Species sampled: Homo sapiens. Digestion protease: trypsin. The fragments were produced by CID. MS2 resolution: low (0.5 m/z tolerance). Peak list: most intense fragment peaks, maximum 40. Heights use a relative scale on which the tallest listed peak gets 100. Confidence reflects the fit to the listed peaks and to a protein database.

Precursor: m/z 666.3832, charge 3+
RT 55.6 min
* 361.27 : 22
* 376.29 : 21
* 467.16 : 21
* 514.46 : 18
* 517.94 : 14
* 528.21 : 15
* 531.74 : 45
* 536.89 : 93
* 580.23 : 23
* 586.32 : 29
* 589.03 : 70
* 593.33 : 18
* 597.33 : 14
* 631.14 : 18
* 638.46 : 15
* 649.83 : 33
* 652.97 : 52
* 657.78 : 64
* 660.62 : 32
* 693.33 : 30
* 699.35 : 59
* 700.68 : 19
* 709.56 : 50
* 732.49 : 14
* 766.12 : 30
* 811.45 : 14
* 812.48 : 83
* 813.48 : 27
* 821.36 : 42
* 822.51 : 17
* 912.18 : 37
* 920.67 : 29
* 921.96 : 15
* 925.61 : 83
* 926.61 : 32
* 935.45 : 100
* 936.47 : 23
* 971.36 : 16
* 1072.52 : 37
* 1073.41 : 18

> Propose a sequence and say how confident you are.
[TMT6plex]-DQLLLLHNQLLYER - 99%

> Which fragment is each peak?
467.16 = y3; 580.23 = y4; 693.33 = y5; 821.36 = y6; 935.45 = y7; 1072.52 = y8; 536.89 = y8++; 593.33 = y9++; 649.83 = y10++; 586.32 = b3; 699.35 = b4; 812.48 = b5; 925.61 = b6; 531.74 = b7++; 589.03 = b8++; 652.97 = b9++; 709.56 = b10++; 766.12 = b11++; 912.18 = b13++; 528.21 = y8-NH3++ or y8-H2O++; 660.62 = prec-H2O+++; 813.48 = b5 iso1; 822.51 = y6 iso1; 926.61 = b6 iso1; 936.47 = y7 iso1; 1073.41 = y8 iso1

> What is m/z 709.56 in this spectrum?
Identity of m/z 709.56: b10++ - the first 10 residues (DQLLLLHNQL), charge 2+.

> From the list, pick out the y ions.
y3, y4, y5, y6, y7, y8, y9 and y10.

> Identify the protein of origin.
Hamartin (TSC1, Q92574), residues 693 to 706.